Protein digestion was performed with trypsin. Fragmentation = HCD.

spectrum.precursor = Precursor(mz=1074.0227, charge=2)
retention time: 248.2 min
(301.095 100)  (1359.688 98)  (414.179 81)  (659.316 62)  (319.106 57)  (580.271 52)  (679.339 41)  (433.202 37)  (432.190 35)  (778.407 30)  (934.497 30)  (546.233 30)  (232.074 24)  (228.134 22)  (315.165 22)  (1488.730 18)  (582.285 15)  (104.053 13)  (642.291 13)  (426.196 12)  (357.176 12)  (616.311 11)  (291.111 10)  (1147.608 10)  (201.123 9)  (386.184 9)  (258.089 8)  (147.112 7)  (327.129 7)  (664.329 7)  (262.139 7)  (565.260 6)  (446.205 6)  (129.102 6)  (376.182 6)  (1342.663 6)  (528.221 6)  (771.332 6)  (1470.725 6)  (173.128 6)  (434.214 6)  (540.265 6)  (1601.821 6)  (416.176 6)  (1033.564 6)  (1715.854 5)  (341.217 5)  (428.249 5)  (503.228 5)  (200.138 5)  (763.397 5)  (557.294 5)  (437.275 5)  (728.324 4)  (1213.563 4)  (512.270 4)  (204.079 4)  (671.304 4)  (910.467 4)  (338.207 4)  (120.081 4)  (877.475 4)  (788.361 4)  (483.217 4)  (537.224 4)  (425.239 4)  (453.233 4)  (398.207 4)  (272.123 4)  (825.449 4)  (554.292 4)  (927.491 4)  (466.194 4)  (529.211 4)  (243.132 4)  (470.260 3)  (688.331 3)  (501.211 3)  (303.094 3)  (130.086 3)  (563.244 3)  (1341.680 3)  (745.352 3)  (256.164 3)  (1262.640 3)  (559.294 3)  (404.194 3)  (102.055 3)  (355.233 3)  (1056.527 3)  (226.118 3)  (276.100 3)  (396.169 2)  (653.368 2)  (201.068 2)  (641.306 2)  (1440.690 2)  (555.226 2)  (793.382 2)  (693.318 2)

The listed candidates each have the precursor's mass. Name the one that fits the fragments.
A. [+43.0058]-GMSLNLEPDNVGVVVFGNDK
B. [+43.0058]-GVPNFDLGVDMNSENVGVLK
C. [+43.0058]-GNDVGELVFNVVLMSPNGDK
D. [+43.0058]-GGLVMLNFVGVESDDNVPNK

The answer is A.

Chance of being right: 0.99
Assigned peaks:
ion	m/z
imm(E)	102.055
imm(M)	104.053
imm(F)	120.081
y1-H2O	129.102
y1-NH3	130.086
y1	147.112
SL-CO internal	173.128
LN-CO internal	200.138
SL internal	201.123
a2	204.079
LN internal	228.134
b2	232.074
LE internal	243.132
VGV internal	256.164
y2	262.139
a3	291.111
b3-H2O	301.095
SLN internal	315.165
b3	319.106
PDN internal	327.129
LNL internal	341.217
VGVV internal	355.233
NLE internal	357.176
y3	376.182
a4	404.194
b4-H2O	414.179
y4-NH3	416.176
PDNV internal	426.196
SLNL internal	428.249
b4	432.190
y4	433.202
MSLN internal	446.205
LNLE internal	470.260
PDNVG internal	483.217
b5-H2O	528.221
b5-NH3	529.211
b5	546.233
y5-NH3	563.244
y5	580.271
PDNVGV internal	582.285
b6-H2O	641.306
b6-NH3	642.291
b6	659.316
y6	679.339
b7-NH3	771.332
y7	778.407
b7	788.361
y8	877.475
y9	934.497
y10	1033.564
y11	1147.608
y12	1262.640
y13-H2O	1341.680
y13-NH3	1342.663
y13	1359.688
y14-H2O	1470.725
y14	1488.730
y15	1601.821
y16	1715.854